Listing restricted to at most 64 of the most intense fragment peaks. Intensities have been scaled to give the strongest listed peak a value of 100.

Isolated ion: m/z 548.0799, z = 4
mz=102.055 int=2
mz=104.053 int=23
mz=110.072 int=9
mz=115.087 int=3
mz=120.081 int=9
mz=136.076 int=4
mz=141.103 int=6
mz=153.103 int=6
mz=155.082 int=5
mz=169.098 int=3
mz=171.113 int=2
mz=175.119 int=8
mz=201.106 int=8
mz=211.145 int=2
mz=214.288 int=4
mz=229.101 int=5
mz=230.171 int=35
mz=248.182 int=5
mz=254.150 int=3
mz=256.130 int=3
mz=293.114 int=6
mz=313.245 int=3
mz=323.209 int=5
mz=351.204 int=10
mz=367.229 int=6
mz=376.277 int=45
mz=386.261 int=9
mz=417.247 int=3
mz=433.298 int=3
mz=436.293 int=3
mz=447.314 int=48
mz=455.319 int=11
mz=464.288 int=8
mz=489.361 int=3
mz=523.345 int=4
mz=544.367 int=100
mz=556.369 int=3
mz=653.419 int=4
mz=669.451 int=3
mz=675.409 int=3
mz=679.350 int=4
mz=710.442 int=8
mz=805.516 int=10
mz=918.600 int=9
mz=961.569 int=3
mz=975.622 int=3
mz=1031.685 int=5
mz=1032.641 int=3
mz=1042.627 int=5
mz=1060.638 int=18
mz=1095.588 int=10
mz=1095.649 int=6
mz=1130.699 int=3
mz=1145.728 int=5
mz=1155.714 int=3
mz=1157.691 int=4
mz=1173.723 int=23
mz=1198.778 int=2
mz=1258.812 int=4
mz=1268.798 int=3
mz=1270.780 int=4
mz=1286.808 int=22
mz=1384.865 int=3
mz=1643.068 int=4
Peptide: GPTPK[TMT6plex]PPGVILPMMPAK[TMT6plex]
Confidence in the match: very strong
Next best: none in contention
Modified residues: a TMT 6/10/11-plex tag on K5 and a TMT 6/10/11-plex tag on K17 | Calculated monoisotopic mass: 2188.2882 Da | Backbone bonds with an ion: 11 of 16 | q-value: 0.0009 | Neutral mass: 2188.290 Da | Residues whose order the peaks leave open: G1-P2, P4-K5, P6-G8, P12-M13
Labelled peaks: 376.277 y1 | 447.314 y2 | 544.367 y3 | 675.409 y4 | 155.082 b2 | 256.130 b3 | 710.442 b5 | 961.569 b8 | 1060.638 b9 | 1173.723 b10 | 1286.808 b11 | 1042.627 b9-H2O | 1155.714 b10-H2O | 1268.798 b11-H2O | 1032.641 a9 | 1145.728 a10 | 1258.812 a11 | 141.103 internal PA-CO | 169.098 internal PA | 201.106 internal PM-CO | 211.145 internal LP | 229.101 internal PM | 254.150 internal PGV | 351.204 internal PPGV | 455.319 internal PK[TMT6plex] | 464.288 internal PPGVI | 556.369 internal TPK[TMT6plex] | 653.419 internal PTPK[TMT6plex] | 805.516 internal PK[TMT6plex]PPGV | 104.053 imm M | 230.171 whole tag

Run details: The analysed material came from Homo sapiens. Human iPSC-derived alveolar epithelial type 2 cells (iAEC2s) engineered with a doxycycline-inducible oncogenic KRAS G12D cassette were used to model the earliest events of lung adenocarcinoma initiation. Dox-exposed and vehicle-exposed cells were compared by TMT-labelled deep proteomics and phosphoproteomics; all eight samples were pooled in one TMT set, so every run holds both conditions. Proteolytic enzyme: trypsin. Instrument of acquisition: Q Exactive HF-X. These are deconvoluted peaks, so an ion of higher charge, the precursor included, can appear at its 1+ m/z.